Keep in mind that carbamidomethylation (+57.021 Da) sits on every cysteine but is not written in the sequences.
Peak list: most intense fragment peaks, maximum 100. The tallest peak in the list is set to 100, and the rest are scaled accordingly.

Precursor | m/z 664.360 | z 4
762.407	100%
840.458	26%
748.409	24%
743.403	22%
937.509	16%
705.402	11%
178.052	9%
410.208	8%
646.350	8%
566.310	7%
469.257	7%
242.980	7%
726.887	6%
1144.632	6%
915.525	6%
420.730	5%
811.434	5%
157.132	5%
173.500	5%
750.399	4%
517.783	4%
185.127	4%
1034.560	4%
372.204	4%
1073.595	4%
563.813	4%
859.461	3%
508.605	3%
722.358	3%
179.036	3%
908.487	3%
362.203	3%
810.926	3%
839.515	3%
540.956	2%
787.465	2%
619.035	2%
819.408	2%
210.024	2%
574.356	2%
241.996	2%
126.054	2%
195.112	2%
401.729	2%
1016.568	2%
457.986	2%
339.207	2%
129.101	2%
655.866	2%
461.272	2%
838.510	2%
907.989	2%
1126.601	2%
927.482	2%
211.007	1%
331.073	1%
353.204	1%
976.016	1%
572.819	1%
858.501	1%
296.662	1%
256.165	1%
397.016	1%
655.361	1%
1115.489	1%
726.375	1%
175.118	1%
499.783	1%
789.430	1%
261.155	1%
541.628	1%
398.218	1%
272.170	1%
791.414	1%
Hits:
#1 SGPRPPLPPDRPGAGAPPPPPPSTSVR (90%)
Monoisotopic mass: 2653.4089 Da
Matched intensity: 63%
Bond coverage: 12 of 26
Protein match: WAS/WASL-interacting protein family member 1 (Wipf1, Q8K1I7)
Residues: 402-428
Species: Mus musculus
Ions assigned:
175.118: y(1)
646.350: y(6)
743.403: y(7)
372.204: y(7)^2
840.458: y(8)
420.730: y(8)^2
937.509: y(9)
469.257: y(9)^2
1034.560: y(10)
517.783: y(10)^2
566.310: y(11)^2
398.218: b(4)
296.662: b(6)^2
705.402: b(7)
353.204: b(7)^2
401.729: b(8)^2
726.887: b(15)^2
762.407: b(16)^2
508.605: b(16)^3
810.926: b(17)^2
540.956: b(17)^3
859.461: b(18)^2
907.989: b(19)^2
726.375: y(7)-NH3
195.112: int(PP)
811.434: b(17)^2+i
908.487: b(19)^2+i
Another precursor seems to contribute: AIAGTGANVIVTGGK [z=2] - b(2) 185.127, b(3) 256.165, y(3) 261.155, y(4) 362.203, y(5) 461.272, y(6) 574.356, y(8) 787.465, y(9) 858.501, y(10) 915.525, y(11) 1016.568, y(12) 1073.595, y(13) 1144.632

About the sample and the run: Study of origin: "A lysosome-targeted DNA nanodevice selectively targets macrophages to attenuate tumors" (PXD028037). Sample organism: Mus musculus. Protease used: trypsin. Instrument used: Orbitrap Fusion Lumos. Fragmentation used: HCD.